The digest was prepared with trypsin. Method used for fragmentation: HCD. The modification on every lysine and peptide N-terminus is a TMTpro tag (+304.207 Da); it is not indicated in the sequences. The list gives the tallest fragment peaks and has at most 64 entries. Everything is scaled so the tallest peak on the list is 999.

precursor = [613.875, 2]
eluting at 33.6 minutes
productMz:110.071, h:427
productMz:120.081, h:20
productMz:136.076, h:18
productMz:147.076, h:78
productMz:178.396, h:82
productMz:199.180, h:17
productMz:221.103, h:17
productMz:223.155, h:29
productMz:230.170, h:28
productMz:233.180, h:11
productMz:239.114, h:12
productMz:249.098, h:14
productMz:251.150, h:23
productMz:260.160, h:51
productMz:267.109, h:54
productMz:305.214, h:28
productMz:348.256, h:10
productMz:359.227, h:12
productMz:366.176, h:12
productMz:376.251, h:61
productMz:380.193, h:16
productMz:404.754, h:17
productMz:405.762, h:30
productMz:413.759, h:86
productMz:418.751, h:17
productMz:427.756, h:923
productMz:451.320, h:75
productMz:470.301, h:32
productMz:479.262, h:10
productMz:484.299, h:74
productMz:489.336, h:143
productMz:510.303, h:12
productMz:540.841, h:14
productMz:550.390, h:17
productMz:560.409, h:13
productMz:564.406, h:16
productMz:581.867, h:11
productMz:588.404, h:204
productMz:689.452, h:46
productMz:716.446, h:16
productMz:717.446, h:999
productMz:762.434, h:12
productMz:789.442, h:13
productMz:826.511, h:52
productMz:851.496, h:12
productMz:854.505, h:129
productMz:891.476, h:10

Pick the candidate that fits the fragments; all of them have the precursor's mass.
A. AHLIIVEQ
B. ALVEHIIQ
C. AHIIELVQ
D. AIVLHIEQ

B.

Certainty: almost certain
Fragment annotation: b4 (717.446), b5(2+) (427.756), Imm-H (110.071), b3 (588.404), b2 (489.336), b5 (854.505), y1 (147.076), b6(2+) (484.299), b1 (376.251), int EH (267.109), a5 (826.511), y2 (260.160), a4 (689.452), int HI-CO (223.155), cleaved tag (305.214), int HI (251.150), b5-H2O(2+) (418.751), int EHI (380.193), int EH-H2O (249.098), b7(2+) (540.841), a3 (560.409), y7 (851.496), int EH-CO (239.114), y4 (510.303), int VEH (366.176), a1 (348.256), int LVEH (479.262)